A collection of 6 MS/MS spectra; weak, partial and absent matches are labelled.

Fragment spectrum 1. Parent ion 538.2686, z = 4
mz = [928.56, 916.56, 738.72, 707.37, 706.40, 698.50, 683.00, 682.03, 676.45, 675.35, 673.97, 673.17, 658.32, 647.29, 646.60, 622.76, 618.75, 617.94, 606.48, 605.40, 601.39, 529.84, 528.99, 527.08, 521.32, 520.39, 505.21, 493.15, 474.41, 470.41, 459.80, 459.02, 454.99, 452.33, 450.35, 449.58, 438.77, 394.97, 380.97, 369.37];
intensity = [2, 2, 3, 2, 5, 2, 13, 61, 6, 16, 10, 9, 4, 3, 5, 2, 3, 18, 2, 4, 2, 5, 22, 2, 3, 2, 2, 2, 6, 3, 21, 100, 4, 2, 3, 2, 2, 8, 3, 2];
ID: VNALNYIQGDESDKFAHTK
Chance of being right: 90%
Peak identities:
ion	m/z
b8 2+	459.02
y12 2+	682.03
y11 2+	617.94
b6	675.35
y12-H2O 2+ or y12-NH3 2+	673.17
b6 iso1	676.45
b6-NH3	658.32
b8	916.56

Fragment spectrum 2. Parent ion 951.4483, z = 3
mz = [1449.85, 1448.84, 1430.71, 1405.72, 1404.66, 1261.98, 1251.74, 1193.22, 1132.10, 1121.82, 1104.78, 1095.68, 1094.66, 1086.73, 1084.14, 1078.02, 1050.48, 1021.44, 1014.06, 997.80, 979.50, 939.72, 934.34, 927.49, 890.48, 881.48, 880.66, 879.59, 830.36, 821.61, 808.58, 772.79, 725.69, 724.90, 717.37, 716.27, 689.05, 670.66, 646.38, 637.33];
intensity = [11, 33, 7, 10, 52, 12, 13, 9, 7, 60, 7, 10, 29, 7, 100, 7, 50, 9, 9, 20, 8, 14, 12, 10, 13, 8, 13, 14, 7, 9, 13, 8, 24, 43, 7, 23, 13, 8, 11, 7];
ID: LM(ox)DM(ox)AHQEGMDLPTGVNTAYLNSIAK
Chance of being right: 30%
Could also be: LMDM(ox)AHQEGM(ox)DLPTGVNTAYLNSIAK (prob. 30%); LM(ox)DMAHQEGM(ox)DLPTGVNTAYLNSIAK (prob. 25%)
Peak identities (first sequence):
ion	m/z
b12	1404.66
y14 2+	724.90
y14	1448.84
y10	1094.66
y19 2+	997.80
y8	879.59
y7	808.58
b23 2+	1261.98
y14 iso1	1449.85
b11 2+	646.38
b12 iso1	1405.72
y10 iso1	1095.68
b15-H2O 2+	821.61
b19-H2O 2+	1014.06
b20 2+	1104.78

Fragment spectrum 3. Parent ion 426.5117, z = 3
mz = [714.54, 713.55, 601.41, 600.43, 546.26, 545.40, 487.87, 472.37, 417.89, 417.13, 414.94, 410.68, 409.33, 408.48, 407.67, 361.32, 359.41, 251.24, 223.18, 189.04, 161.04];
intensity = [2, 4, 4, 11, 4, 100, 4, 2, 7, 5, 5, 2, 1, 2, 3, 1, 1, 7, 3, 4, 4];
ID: GMDEQFEEHR
Chance of being right: 90%
Peak identities:
ion	m/z
y8 2+	545.40
b2	189.04
a2	161.04
y7 2+	487.87
y9 3+	407.67

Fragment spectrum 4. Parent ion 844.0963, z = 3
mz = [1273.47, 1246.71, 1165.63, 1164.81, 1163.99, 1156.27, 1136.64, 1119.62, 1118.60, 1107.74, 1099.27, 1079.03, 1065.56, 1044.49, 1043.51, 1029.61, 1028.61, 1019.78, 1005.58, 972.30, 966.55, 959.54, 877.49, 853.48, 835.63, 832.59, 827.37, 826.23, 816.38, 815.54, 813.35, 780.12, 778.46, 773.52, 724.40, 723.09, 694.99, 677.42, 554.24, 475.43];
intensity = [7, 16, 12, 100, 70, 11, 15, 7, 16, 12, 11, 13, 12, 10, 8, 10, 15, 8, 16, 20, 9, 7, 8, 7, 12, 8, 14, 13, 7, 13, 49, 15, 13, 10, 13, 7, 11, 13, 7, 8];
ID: TDASTNADNKVAAEVAAQNAITGIGK
Chance of being right: 90%
Peak identities:
ion	m/z
b24 2+	1163.99
b20 2+ or y10	972.30
b16 2+	780.12
b17 2+	815.54
b22 2+ or y22 2+	1079.03
b23 2+	1107.74
b14 2+	694.99
y8	773.52
y11	1043.51
y5	475.43

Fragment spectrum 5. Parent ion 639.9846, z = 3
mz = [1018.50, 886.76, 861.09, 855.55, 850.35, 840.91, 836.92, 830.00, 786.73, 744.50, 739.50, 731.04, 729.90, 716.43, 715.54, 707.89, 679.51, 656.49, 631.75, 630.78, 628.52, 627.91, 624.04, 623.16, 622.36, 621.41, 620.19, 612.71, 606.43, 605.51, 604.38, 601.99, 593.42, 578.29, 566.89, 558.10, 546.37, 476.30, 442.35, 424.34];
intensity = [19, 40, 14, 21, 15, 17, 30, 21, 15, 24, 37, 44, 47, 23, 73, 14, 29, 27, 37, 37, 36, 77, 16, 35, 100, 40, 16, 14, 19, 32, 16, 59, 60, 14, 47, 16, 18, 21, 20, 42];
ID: EVNVTDSNGDTAGGDLIIK
Chance of being right: 60%
Peak identities:
ion	m/z
y7	715.54
b12-H2O 2+	593.42
b11 2+	566.89
b18 2+	886.76
y13 2+ or b13 2+	630.78
y14-H2O 2+	679.51
y7 iso1	716.43
b17 2+	830.00
b4	442.35
b15-H2O 2+	707.89

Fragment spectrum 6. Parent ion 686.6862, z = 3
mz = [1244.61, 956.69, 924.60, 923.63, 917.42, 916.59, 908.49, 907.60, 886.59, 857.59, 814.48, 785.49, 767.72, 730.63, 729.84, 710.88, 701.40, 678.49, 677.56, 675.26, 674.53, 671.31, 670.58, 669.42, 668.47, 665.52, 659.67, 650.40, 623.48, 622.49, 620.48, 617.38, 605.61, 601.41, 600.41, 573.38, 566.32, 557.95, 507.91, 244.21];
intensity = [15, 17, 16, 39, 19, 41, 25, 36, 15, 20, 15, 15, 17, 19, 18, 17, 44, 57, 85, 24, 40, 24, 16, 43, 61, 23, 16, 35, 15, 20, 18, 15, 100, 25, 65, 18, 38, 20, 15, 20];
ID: ILPSIM(ox)GEDSGQLTPDQLK
Chance of being right: 90%
Peak identities:
ion	m/z
y5	600.41
y6	701.40
y17 2+	916.59
b6	671.31
b8	857.59
b14 2+	729.84
b18 2+	956.69
y14 2+	767.72
b12	1244.61
y7	814.48

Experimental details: Organisms in this study: Bathymodiolus thermophilus and Bathymodiolus azoricus. Experimental condition: material: gill tissue. Cleavage enzyme: trypsin. Fragments were measured at unit resolution, so match them within 0.5 m/z.